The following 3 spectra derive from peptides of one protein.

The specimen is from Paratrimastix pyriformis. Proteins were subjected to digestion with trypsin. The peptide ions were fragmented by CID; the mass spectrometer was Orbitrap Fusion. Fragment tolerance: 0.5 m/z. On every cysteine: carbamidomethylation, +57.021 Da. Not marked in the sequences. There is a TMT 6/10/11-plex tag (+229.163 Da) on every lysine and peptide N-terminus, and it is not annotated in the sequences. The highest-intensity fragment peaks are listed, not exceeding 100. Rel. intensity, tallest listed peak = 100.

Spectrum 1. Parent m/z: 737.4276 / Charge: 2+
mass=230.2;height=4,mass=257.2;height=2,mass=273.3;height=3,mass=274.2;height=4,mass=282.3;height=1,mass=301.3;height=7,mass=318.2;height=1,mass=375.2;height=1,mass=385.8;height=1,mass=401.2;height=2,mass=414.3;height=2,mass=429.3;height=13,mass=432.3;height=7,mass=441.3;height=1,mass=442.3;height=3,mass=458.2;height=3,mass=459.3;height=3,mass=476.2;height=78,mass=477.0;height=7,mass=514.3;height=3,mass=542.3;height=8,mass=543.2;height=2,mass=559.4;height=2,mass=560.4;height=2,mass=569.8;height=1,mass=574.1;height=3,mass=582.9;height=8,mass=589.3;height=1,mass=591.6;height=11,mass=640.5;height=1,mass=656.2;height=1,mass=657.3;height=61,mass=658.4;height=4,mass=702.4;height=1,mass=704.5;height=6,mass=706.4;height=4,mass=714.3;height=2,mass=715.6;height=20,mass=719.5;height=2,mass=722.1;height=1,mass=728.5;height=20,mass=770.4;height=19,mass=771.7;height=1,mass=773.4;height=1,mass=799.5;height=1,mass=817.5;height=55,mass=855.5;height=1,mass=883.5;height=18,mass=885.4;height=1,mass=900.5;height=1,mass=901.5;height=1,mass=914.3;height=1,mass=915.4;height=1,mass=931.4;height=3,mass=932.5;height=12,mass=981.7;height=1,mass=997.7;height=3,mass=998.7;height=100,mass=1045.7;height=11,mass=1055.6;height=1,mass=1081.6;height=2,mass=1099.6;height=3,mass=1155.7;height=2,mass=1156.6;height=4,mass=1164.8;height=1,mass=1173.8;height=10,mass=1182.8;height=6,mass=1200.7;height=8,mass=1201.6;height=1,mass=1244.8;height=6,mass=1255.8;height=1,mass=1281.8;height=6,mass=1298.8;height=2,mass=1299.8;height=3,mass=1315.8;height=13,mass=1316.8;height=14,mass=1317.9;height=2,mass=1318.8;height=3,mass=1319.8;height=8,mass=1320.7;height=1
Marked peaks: y2-17 = 257.2 | a1 = 273.3 | y2 = 274.2 | b1 = 301.3 | a2 = 401.2 | b2 = 429.3 | y4 = 476.2 | y4 isotope = 477.0 | b3 = 542.3 | b3 isotope = 543.2 | y5 = 591.6 | b4 = 657.3 | b4 isotope = 658.4 | y6 = 704.5 | precursor-18^2+ = 728.5 | b5 = 770.4 | y7 = 817.5 | b6 = 883.5 | y8 = 932.5 | b7 = 998.7 | y9 = 1045.7 | b8 = 1099.6 | y10-17 = 1156.6 | y10 = 1173.8 | b9-18 = 1182.8 | b9 = 1200.7 | b9 isotope = 1201.6 | b10-18 = 1281.8 | b10 = 1299.8
Plausible peptides:
  AQLDLIDTTVR, probability 0.99

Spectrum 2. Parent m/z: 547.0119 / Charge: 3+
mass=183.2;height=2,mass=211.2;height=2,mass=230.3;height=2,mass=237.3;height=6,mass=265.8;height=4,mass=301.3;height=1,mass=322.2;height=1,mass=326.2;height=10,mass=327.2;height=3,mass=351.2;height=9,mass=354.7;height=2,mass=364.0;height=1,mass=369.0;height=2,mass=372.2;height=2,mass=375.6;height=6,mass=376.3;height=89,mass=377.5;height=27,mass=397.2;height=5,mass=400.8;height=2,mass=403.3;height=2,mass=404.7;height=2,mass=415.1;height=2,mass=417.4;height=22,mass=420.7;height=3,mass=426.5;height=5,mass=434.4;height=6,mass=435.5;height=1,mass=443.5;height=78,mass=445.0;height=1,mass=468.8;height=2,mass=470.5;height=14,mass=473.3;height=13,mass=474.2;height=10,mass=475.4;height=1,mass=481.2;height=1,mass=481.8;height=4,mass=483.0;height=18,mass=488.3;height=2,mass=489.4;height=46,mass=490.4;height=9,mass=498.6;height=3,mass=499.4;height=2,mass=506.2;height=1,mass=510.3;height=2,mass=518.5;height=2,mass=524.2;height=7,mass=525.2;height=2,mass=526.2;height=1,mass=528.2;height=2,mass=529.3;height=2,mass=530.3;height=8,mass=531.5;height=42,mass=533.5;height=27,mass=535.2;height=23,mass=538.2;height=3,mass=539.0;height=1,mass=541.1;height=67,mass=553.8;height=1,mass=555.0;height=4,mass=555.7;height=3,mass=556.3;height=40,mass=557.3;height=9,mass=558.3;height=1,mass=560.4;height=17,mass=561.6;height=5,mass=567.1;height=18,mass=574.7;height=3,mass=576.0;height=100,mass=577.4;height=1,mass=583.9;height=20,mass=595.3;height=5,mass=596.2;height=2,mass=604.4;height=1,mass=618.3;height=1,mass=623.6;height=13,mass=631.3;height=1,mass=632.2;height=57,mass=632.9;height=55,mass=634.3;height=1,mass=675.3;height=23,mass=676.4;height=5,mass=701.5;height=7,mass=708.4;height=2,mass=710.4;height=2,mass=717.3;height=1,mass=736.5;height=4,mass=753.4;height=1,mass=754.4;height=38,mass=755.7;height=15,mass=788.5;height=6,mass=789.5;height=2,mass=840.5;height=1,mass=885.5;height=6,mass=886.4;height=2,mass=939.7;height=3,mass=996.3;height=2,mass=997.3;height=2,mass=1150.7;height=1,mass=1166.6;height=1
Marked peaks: y1 = 376.3 | b7-18^2+ = 417.4 | y6^2+ = 443.5 | b8^2+ = 483.0 | y2 = 489.4 | y2 isotope = 490.4 | b9-18^2+ = 531.5 | y8-18^2+ = 533.5 | b4-18 = 538.2 | precursor-18^3+ = 541.1 | b4 = 556.3 | b4 isotope = 557.3 | y3 = 560.4 | b10-18^2+ = 567.1 | b10^2+ = 576.0 | b11^2+ = 632.2 | y4 = 675.3 | y4 isotope = 676.4 | b6-18 = 736.5 | b6 = 754.4 | y5 = 788.5 | y5 isotope = 789.5 | y6 = 885.5 | y6 isotope = 886.4 | b10 = 1150.7
Plausible peptides:
  AAALPTPLDALK, probability 0.99

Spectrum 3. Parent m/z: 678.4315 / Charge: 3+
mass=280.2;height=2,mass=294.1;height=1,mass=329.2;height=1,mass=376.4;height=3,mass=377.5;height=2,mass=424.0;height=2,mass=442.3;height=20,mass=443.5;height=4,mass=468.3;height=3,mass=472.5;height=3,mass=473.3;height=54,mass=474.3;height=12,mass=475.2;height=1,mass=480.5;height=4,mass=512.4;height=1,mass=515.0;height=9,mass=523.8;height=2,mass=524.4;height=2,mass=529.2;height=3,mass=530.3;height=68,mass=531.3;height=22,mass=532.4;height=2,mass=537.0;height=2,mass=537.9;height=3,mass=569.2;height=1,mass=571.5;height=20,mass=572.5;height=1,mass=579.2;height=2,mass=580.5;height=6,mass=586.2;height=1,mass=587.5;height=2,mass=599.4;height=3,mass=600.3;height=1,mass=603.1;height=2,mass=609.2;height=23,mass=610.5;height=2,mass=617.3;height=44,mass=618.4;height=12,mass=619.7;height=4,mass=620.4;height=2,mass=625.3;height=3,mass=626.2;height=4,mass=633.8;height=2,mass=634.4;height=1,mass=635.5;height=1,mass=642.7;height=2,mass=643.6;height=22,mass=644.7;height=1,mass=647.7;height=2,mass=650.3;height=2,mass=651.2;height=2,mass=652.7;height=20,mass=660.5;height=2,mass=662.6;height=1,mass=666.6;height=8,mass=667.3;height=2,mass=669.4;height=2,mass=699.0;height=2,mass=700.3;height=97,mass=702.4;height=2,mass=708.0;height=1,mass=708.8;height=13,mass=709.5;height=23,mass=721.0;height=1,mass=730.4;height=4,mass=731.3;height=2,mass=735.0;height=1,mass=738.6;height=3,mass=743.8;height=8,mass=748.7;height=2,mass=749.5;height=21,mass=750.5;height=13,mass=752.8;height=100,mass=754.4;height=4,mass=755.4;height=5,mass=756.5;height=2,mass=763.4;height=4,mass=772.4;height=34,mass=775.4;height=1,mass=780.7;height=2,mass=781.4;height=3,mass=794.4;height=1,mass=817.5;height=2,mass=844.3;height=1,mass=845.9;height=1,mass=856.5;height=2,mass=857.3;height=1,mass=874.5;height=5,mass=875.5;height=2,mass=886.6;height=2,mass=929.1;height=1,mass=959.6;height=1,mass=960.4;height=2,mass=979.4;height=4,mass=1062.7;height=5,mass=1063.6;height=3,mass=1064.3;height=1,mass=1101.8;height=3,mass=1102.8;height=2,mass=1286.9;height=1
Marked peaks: y1 = 376.4 | b2 = 442.3 | b2 isotope = 443.5 | y2 = 473.3 | y2 isotope = 474.3 | b8-18^2+ = 515.0 | b8^2+ = 523.8 | y3 = 530.3 | y3 isotope = 531.3 | y9^2+ = 537.9 | b9-18^2+ = 571.5 | b9^2+ = 580.5 | y4-18 = 599.4 | y4-18 isotope = 600.3 | b10^2+ = 609.2 | y4 = 617.3 | b11-18^2+ = 643.6 | b11^2+ = 652.7 | b12-18^2+ = 700.3 | b12^2+ = 708.8 | y5 = 730.4 | y5 isotope = 731.3 | b5 = 749.5 | b5 isotope = 750.5 | b13^2+ = 752.8 | y7 = 874.5 | y7 isotope = 875.5
Plausible peptides:
  VIPPIPLSLGSLSGPK, probability 0.99

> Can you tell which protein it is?
Uncharacterized protein (PAPYR_757, A0ABQ8UYV0).

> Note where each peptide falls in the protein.
AAALPTPLDALK (314-325), AQLDLIDTTVR (484-494), VIPPIPLSLGSLSGPK (1048-1063).

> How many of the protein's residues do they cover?
39 of 1411 residues, which is 3%.